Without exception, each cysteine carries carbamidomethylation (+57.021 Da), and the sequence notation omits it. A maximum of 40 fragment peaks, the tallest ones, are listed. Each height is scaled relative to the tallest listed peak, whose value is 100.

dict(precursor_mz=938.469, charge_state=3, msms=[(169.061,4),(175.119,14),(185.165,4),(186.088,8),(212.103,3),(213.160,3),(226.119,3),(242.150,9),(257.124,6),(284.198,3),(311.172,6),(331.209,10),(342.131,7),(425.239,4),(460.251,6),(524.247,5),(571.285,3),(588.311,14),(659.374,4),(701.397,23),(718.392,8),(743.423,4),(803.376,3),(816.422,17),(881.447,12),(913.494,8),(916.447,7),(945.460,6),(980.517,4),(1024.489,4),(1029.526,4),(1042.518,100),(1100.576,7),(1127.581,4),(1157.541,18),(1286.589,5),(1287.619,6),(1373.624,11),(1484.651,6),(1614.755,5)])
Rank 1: GQANAVFDILAVLQSEDPEDIQEGVR
Match confidence: 99%
Modified residues: none
Monoisotopic mass: 2812.3879 Da
Share of listed intensity explained: 81%
Backbone bonds with an ion: 18 of 25
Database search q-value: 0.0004
Protein match: NOC4 like (Noc4l, A0A8C2QD60)
Protein positions: 26-51
Residues the ladder does not order: G1-Q2, N4-D8, L13-Q14, G24-V25
Peak assignments: 175.119 is y1; 331.209 is y3; 460.251 is y4; 588.311 is y5; 701.397 is y6; 816.422 is y7; 945.460 is y8; 1042.518 is y9; 1157.541 is y10; 1286.589 is y11; 1373.624 is y12; 1614.755 is y14; 186.088 is b2; 257.124 is b3; 803.376 is b8; 916.447 is b9; 1029.526 is b10; 1100.576 is b11; 571.285 is y5-17; 1484.651 is y13-17; 169.061 is b2-17; 524.247 is b6-17; 185.165 is int(VL-28); 213.160 is int(VL); 242.150 is int(LQ); 284.198 is int(LAV); 342.131 is int(EDP)

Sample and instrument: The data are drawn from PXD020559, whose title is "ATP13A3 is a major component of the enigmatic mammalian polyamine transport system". Organism of origin: Cricetulus griseus. The study asks why mutant Chinese hamster ovary cells (CHO-MG) take up less polyamine and resist the polyamine synthesis inhibitor MGBG. Label-free membrane proteomics compared four biological replicates each of wild-type CHO and CHO-MG cells, alongside genome sequencing and knockdown or complementation of ATP13A3. Sample details: strain: CHO cells; material: cells; extract: membrane fraction. The digest was prepared with trypsin. Instrument = Q Exactive HF. The peak lists were processed by MaxQuant, which moves fragments of known charge to their 1+ m/z.